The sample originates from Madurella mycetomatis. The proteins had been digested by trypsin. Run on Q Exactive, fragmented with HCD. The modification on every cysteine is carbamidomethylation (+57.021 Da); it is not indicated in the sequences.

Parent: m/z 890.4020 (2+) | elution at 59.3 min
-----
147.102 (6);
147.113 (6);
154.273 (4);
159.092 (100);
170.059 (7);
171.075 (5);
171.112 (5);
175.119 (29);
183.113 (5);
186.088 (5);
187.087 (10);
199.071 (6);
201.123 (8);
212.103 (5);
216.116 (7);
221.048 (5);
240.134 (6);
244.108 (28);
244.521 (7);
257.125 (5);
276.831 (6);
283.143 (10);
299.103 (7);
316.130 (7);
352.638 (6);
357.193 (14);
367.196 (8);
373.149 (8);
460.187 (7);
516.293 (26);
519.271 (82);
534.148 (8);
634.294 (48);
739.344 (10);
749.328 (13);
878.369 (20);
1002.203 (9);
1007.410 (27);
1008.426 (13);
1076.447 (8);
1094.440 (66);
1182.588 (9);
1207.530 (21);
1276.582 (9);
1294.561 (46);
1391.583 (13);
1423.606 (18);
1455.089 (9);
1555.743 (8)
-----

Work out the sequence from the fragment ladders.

From precursor m/z 890.4020 and charge 2+, the neutral mass comes to 1778.789 Da.

y ladder from the C-terminus, baseline water + proton = 19.018:
y1 175.119: +156.101 = R
y? 519.271: +344.152 = a gap, left open
y? 634.294: +115.023 = D
y? 749.328: +115.034 = D
y? 878.369: +129.041 = E
y? 1007.410: +129.041 = E
y? 1094.440: +87.030 = S
y? 1207.530: +113.090 = L/I
y? 1294.561: +87.031 = S
y? 1423.606: +129.045 = E
What remains between the final y ion and the whole peptide (MH+)? 356.19 = a gap, left open

b series, read from the N-terminus, starting from a proton (1.007):
b2 171.112: +170.105 = maybe A + V, or G + L/I; order not shown
b3 357.193: +186.081 = W

So far the sequence reads <gap 170.105>WESLSEEDD<gap 344.152>R, with masses in place of the unread parts. Read L as L or I.

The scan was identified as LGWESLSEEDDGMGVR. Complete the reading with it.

Gap 170.105 -> LG (170.106)
Gap 344.152 -> GMGV (344.152)
The peptide's calculated mass is 1778.778 Da.

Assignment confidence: 90%
Identified fragments:
159.092: Imm-W
519.271: y5
1094.440: y10
634.294: y6
1294.561: y12
175.119: y1
244.108: int(GW)
1007.410: y9
1207.530: y11
878.369: y8
1423.606: y13
357.193: b3
749.328: y7
201.123: int(SL)
373.149: int(GWE)
1076.447: y10-18
316.130: int(WE)
183.113: int(SL-18)
171.112: b2